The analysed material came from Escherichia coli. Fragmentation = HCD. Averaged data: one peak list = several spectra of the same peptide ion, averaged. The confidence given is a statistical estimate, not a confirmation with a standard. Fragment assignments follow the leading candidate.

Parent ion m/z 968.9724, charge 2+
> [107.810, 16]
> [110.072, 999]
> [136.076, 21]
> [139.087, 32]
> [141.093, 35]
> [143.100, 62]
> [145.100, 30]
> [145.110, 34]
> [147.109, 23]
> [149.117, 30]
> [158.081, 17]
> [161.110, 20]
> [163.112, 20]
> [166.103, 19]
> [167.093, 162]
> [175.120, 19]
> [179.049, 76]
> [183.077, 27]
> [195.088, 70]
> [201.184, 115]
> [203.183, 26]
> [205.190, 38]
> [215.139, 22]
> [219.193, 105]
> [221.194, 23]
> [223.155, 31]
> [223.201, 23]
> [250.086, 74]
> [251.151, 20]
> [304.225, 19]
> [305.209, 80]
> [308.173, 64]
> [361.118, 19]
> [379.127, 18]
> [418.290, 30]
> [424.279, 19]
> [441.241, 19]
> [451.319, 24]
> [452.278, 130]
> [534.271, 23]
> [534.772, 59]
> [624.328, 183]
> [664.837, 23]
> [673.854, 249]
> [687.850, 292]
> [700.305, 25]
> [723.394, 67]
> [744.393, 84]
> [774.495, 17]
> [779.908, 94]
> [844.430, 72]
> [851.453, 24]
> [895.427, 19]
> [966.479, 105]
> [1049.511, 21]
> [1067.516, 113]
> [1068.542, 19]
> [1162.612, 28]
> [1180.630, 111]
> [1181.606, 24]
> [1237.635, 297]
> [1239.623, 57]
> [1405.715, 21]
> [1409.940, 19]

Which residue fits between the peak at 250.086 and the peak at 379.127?
The spacing of 129.041 matches glutamate (E), whose residue mass is 129.043.

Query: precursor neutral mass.
The neutral mass is 1935.930 Da, from (m/z − 1.00728) × 2.

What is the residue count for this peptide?
Peptide length = 16 residues.

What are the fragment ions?
y1 = 179.049 | y2 = 250.086 | y3 = 379.127 | y6 = 700.305 | b1 = 452.278 | b3 = 624.328 | b4 = 723.394 | b6 = 851.453 | b7 = 966.479 | b8 = 1067.516 | b10 = 1237.635 | b11++ = 687.850 | b12++ = 744.393 | b13++ = 779.908 | b14++ = 844.430 | y3-H2O = 361.118 | b8-H2O = 1049.511 | b9-H2O = 1162.612 | a1 = 424.279 | internal-GH-CO = 167.093 | internal-GH = 195.088 | internal-TL = 215.139 | internal-HI-CO = 223.155 | internal-HI = 251.151 | internal-LGH = 308.173 | imm H = 110.072 | intact tag = 305.209

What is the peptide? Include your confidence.
[iTRAQ8plex]-FGDVGADTLGHIAEAC[Carbamidomethyl] (confidence 0.99)

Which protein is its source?
Phosphopentomutase (deoB, P0A6K6), residues 23 to 38.